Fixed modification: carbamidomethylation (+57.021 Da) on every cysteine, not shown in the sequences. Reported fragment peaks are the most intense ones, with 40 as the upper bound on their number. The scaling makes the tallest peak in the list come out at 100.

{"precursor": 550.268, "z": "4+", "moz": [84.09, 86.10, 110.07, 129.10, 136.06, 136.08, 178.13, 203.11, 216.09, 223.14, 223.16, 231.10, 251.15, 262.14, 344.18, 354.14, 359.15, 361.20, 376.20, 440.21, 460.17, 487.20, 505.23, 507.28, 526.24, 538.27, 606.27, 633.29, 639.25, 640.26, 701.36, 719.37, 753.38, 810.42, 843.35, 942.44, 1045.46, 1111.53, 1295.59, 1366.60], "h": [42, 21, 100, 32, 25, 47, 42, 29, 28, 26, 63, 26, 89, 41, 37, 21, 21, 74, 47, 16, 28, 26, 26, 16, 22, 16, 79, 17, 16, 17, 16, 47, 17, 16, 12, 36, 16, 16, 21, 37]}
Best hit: HIQQYGTNHSEAILTENDK
ID confidence: probable, 90%
Modified residues: none
Elemental formula: C93H144N28O34
Theoretical neutral mass: 2197.0400 Da
Bonds covered: 8 of 18
Precursor neutral mass: 2197.043 Da
Order taken from the database: H1-I2, Q3-N8, H9-E11, E16-N17, D18-K19
Interpreted peaks: 86.10 imm. L/I, 110.07 imm. H, 129.10 y(1)-H2O, 136.08 imm. Y, 223.16 a(2), 231.10 int. TE, 251.15 b(2), 262.14 y(2), 354.14 int. HSE, 361.20 b(3)-H2O, 487.20 y(4)-H2O, 505.23 y(4), 606.27 y(5), 701.36 y(6)-H2O, 719.37 y(6), 942.44 b(8), 1295.59 b(11), 1366.60 b(12)

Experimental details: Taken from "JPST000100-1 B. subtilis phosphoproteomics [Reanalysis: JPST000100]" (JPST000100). Species of origin: Bacillus subtilis. Experimental condition: extract: phosphopeptide enrichment. Proteins were proteolysed with trypsin. The experiment used TripleTOF 5600 as its mass spectrometer.